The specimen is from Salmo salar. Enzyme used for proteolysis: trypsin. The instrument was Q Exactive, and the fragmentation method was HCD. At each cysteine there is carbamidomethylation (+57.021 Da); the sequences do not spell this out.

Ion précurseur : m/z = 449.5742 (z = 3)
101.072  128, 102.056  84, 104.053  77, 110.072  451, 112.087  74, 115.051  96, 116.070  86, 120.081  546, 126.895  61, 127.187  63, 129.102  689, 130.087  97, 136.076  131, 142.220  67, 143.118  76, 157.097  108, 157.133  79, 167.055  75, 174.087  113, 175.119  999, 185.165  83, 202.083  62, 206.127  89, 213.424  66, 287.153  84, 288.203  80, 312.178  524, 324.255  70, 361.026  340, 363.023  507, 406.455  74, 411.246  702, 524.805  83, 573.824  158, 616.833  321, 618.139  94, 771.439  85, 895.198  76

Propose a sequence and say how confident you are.
  NSFRFNGLVHR - high

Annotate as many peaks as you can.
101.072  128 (none), 102.056  84 (none), 104.053  77 (none), 110.072  451 (imm(H)), 112.087  74 (imm(R-NH3)), 115.051  96 (none), 116.070  86 (none), 120.081  546 (imm(F)), 126.895  61 (none), 127.187  63 (none), 129.102  689 (none), 130.087  97 (none), 136.076  131 (none), 142.220  67 (none), 143.118  76 (none), 157.097  108 (none), 157.133  79 (none), 167.055  75 (none), 174.087  113 (a2), 175.119  999 (y1), 185.165  83 (none), 202.083  62 (b2), 206.127  89 (y3(2+)), 213.424  66 (none), 287.153  84 (none), 288.203  80 (none), 312.178  524 (y2), 324.255  70 (none), 361.026  340 (none), 363.023  507 (none), 406.455  74 (none), 411.246  702 (y3), 524.805  83 (none), 573.824  158 (none), 616.833  321 (y10(2+)), 618.139  94 (none), 771.439  85 (none), 895.198  76 (none)

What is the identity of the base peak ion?
You are looking at y1 at m/z 175.119, which corresponds to the last residue (R), charge 1+.

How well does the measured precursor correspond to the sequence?
A theoretical m/z of 449.5741 puts the error at +0.3 ppm.